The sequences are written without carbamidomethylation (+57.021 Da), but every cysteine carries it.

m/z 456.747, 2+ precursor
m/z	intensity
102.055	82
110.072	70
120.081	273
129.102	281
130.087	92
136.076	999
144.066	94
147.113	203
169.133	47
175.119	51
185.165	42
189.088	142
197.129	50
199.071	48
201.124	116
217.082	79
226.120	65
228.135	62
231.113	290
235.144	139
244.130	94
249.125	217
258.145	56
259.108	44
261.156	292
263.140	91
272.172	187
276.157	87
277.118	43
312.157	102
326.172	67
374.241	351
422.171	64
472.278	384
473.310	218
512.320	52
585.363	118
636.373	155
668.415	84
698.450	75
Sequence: EFYVLNK - almost certain
Monoisotopic mass: 911.4753 Da | Cleavages seen: 5 of 6 | Measured neutral mass: 911.479 Da
Fragment assignments: 102.06: a1 | 120.08: imm(F) | 129.10: y1-H2O | 130.09: y1-NH3 | 136.08: imm(Y) | 147.11: y1 | 228.14: int LN | 235.14: int YV-CO | 244.13: y2-NH3 | 249.13: a2 | 259.11: b2-H2O | 261.16: y2 | 263.14: int YV | 277.12: b2 | 374.24: y3 | 422.17: b3-H2O | 473.31: y4 | 636.37: y5

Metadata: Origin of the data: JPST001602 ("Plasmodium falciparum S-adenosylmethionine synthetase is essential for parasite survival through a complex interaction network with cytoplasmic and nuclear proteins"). Recorded for this sample: organism: Plasmodium falciparum; strain: NF54; extract: streptavidin pull-down of biotinylated proteins; method: nanoLC-MS/MS Orbitrap Exploris 480 DDA positive mode. Proteins were subjected to digestion with trypsin. Which fragmentation method? HCD.